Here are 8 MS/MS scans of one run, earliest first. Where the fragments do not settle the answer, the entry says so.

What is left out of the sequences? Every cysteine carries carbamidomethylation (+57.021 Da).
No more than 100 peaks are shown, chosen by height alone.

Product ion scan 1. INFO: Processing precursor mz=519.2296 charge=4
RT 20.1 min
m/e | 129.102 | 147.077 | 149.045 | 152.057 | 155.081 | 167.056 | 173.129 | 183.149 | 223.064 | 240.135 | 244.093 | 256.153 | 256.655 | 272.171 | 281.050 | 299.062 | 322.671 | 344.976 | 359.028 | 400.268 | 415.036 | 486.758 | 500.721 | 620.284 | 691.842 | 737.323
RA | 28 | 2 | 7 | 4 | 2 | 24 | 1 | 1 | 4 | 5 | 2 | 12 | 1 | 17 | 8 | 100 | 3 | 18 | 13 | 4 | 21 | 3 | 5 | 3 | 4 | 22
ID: KSSSISEEKGDS(ph)DDEKPR
Confidence in the match: more likely than not
Runners-up: KSSSIS(ph)EEKGDSDDEKPR (less likely)
The doubt is over which residue is modified.
Species: Homo sapiens
Annotated peaks (first sequence):
  737.323 y(13)-H3PO4++
  272.171 y(2)
  256.153 y(4)-H2O++
  500.721 y(9)-H3PO4++
  400.268 y(3)
  322.671 y(5)++
  256.655 y(4)-H2O++ 13C

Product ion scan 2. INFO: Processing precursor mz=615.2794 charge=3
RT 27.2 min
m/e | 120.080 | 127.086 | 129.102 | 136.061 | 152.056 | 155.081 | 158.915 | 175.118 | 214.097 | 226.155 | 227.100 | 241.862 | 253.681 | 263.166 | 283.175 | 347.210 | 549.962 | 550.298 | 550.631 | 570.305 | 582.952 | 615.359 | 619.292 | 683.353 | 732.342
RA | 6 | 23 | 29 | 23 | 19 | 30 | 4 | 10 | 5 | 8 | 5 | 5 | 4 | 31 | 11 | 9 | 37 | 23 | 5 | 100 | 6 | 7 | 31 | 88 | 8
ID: GPKPEPPGS(ph)GS(ph)PAPPRR
Confidence in the match: highly likely
PTMs: phosphorylation on S9 and phosphorylation on S11 | Species: Homo sapiens
Annotated peaks:
  619.292 y(12)-H3PO4++
  263.166 y(4)++
  155.081 b(2)
  127.086 a(2)
  283.175 b(3)
  175.118 y(1)
  347.210 y(6)++
  732.342 y(14)-H3PO4++

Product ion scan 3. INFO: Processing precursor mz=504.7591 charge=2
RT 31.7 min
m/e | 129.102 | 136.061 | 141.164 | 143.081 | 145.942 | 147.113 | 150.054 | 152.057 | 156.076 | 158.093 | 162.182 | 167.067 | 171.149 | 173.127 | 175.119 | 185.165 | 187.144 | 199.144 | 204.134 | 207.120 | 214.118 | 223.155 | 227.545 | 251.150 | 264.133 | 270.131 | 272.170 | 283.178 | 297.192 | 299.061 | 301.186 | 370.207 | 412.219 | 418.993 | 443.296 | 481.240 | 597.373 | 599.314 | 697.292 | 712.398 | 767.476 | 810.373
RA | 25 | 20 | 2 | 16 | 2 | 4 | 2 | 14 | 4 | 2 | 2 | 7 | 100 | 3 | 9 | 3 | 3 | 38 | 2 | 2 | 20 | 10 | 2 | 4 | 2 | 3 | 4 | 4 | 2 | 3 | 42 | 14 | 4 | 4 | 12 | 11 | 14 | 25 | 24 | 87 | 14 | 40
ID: VVITQS(ph)PGK
Confidence in the match: highly likely
PTMs: phosphorylation on S6
Annotated peaks:
  171.149 a(2)
  712.398 y(7)-H3PO4
  301.186 y(3)
  810.373 y(7)
  199.144 b(2)
  599.314 y(6)-H3PO4
  129.102 y(1)-H2O
  697.292 y(6)
  370.207 y(4)-H3PO4
  147.113 y(1)
  283.178 y(3)-H2O
  204.134 y(2)

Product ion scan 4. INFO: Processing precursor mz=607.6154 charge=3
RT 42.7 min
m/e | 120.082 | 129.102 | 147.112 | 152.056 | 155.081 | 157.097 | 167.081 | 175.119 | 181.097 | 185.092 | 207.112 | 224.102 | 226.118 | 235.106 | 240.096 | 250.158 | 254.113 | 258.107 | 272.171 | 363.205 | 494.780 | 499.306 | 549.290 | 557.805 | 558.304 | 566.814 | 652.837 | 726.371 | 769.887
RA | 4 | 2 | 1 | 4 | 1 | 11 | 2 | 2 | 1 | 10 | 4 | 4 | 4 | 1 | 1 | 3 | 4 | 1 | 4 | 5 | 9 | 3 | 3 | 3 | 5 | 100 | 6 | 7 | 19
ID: SPSFGDPQLS(ph)PEARPR
Confidence in the match: almost certain
PTMs: phosphorylation on S10 | Species: Homo sapiens
Annotated peaks:
  566.814 y(10)-H3PO4++
  769.887 y(14)-H3PO4++
  157.097 a(2)
  185.092 b(2)
  726.371 y(13)-H3PO4++
  652.837 y(12)-H3PO4++
  363.205 y(6)++
  272.171 y(2)
  207.112 int SF-CO
  254.113 b(3)-H2O
  226.118 int PQ
  120.082 F immonium
  499.306 y(4)
  250.158 y(4)++
  175.119 y(1)
  167.081 b(2)-H2O
  235.106 int SF

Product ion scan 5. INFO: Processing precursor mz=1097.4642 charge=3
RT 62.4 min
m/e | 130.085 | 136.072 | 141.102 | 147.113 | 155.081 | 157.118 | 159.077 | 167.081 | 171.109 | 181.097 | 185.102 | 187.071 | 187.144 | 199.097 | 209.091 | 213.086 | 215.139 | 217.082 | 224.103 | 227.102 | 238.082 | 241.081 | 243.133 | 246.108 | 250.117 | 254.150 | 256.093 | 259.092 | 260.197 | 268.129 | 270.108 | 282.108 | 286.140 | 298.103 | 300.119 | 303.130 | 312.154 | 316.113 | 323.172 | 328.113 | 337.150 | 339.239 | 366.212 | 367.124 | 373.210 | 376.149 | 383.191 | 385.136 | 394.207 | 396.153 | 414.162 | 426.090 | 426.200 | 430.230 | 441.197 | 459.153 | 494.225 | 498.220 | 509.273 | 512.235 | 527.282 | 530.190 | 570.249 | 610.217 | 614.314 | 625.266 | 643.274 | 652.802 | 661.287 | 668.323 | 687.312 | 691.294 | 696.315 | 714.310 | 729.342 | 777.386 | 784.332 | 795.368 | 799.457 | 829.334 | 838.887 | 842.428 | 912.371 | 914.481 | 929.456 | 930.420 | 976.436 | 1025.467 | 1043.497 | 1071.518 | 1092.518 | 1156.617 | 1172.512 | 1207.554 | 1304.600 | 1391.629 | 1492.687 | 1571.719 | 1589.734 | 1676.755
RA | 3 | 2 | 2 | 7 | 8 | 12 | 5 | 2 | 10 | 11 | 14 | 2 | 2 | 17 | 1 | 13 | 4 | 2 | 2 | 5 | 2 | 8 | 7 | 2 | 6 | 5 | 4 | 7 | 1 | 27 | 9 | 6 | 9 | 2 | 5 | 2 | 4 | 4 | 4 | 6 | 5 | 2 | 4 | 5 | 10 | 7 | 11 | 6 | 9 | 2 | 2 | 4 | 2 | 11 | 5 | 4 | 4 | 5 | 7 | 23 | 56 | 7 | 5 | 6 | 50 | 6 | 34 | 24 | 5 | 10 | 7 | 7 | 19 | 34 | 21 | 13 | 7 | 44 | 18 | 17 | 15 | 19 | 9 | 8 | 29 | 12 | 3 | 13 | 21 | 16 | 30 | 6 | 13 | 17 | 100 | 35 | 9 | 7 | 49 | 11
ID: ALS(ph)EEMADTLEEGSASPTSPDYSLDSPGPEK
Confidence in the match: highly likely
PTMs: phosphorylation on S3 | Species: Homo sapiens
Annotated peaks:
  1304.600 y(12)
  527.282 y(5)
  614.314 y(6)
  1589.734 y(15)
  795.368 y(15)++
  1391.629 y(13)
  643.274 b(6)-H3PO4
  714.310 b(7)-H3PO4
  1092.518 y(10)
  929.456 y(9)
  268.129 int SPT-H2O
  652.802 y(12)++
  512.235 b(5)-H3PO4
  729.342 y(7)
  696.315 y(13)++
  842.428 y(8)
  1207.554 y(11)
  829.334 b(8)-H3PO4
  838.887 y(16)++
  1172.512 b(11)-H3PO4
  213.086 int PD
  383.191 b(4)-H3PO4
  430.230 y(4)
  1676.755 y(16)
  373.210 y(3)
  1492.687 y(14)
  286.140 int SPT
  241.081 int EE-H2O
  155.081 int PG
  509.273 y(5)-H2O
  1571.719 y(15)-H2O
  259.092 int EE
  691.294 int PDYSLD
  147.113 y(1)
  687.312 y(13)-H2O++
  243.133 int LE
  376.149 int PDY
  610.217 b(5)
  282.108 int SPD-H2O
  498.220 int PTSPD
  159.077 int SA
  254.150 b(3)-H3PO4
  227.102 int PE
  300.119 int SPD
  661.287 int PTSPDY
  426.090 int S(ph)EE
  316.113 int EEG
  215.139 int TL
  130.085 y(1)-NH3
  298.103 int EEG-H2O
  217.082 int DT
  246.108 int SAS
  187.144 int TL-CO
  303.130 int GSAS
  187.071 int AD
  209.091 int PE-H2O

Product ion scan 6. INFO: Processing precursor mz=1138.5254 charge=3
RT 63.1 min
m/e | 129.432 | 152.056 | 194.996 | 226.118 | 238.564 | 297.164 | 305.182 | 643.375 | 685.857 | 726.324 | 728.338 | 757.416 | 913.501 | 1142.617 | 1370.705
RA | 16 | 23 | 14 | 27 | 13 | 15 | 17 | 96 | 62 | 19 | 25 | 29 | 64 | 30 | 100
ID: MGITGNTS(ph)PFGQPFSQAGGQPMGATGVNPQLASK
Confidence in the match: about even
Runners-up: MGITGNTSPFGQPFS(ph)QAGGQPMGATGVNPQLASK (less likely); MGIT(ph)GNTSPFGQPFSQAGGQPMGATGVNPQLASK (less likely); MGITGNT(ph)SPFGQPFSQAGGQPMGATGVNPQLASK (less likely)
The doubt is over which residue is modified.
Annotated peaks (first sequence):
  1370.705 y(14)
  643.375 y(6)
  913.501 y(9)
  685.857 y(14)++
  1142.617 y(12)
  757.416 y(7)
  226.118 int QP
  305.182 y(3)

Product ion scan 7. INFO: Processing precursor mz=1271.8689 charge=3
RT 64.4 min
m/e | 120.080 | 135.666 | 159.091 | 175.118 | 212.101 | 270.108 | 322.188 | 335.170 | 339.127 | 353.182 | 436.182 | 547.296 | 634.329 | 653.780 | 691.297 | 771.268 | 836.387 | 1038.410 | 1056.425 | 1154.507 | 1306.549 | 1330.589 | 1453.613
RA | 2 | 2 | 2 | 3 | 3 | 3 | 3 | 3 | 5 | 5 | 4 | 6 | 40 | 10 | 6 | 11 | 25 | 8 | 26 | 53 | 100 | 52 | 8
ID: DYSPGDS(ph)PPGTPPASPPSSAWQTFPEEDSDSPQFR
Confidence in the match: about even
Runners-up: DYS(ph)PGDSPPGTPPASPPSSAWQTFPEEDSDSPQFR (less likely); DYSPGDSPPGT(ph)PPASPPSSAWQTFPEEDSDSPQFR (less likely)
The doubt is over which residue is modified.
Species: Homo sapiens
Annotated peaks (first sequence):
  1306.549 y(11)
  1154.507 y(20)++
  1330.589 y(24)++
  634.329 y(5)
  1056.425 b(11)-H3PO4
  836.387 y(7)
  653.780 y(11)++
  1453.613 y(12)
  547.296 y(4)
  353.182 int PPGT
  270.108 int PGD
  322.188 y(2)
  175.118 y(1)
  120.080 F immonium
  159.091 W immonium

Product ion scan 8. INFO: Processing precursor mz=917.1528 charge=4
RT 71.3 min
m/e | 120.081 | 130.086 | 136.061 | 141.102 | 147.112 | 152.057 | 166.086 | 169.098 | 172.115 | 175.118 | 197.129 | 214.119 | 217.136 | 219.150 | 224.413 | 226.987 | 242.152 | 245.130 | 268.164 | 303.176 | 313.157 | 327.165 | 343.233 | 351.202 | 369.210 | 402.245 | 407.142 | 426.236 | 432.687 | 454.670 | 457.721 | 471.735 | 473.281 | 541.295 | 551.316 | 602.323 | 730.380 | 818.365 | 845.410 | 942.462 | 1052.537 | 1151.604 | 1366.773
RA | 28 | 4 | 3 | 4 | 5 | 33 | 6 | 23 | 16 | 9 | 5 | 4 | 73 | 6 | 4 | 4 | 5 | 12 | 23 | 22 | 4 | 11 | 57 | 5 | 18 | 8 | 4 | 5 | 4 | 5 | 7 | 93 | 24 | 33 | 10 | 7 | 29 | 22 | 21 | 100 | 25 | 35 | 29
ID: GPSPLVTMTPAVPAVT(ph)PVDEESS(ph)DGEPDQEAVQR
Confidence in the match: about even
Runners-up: GPSPLVTMTPAVPAVT(ph)PVDEES(ph)SDGEPDQEAVQR (less likely); GPSPLVTMTPAVPAVTPVDEES(ph)S(ph)DGEPDQEAVQR (less likely)
The doubt is over which residue is modified.
Species: Homo sapiens
Annotated peaks (first sequence):
  942.462 y(8)
  471.735 y(8)++
  1151.604 b(12)
  730.380 y(6)
  1052.537 b(11)
  473.281 y(4)
  268.164 int PAV
  169.098 int PA
  303.176 y(2)
  845.410 y(7)
  369.210 int TPAV
  551.316 b(6)
  175.118 y(1)
  402.245 y(3)
  602.323 y(5)
  197.129 int VP
  141.102 int PA-CO
  214.119 a(3)

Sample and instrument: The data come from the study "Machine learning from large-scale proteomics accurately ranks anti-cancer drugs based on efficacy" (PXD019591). Taxon: Homo sapiens. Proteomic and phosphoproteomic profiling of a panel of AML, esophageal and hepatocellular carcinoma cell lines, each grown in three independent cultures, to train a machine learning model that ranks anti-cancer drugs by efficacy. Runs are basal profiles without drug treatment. Recorded for this sample: material: cancer cell line. The digesting enzyme was trypsin. Spectra were acquired on Q Exactive Plus.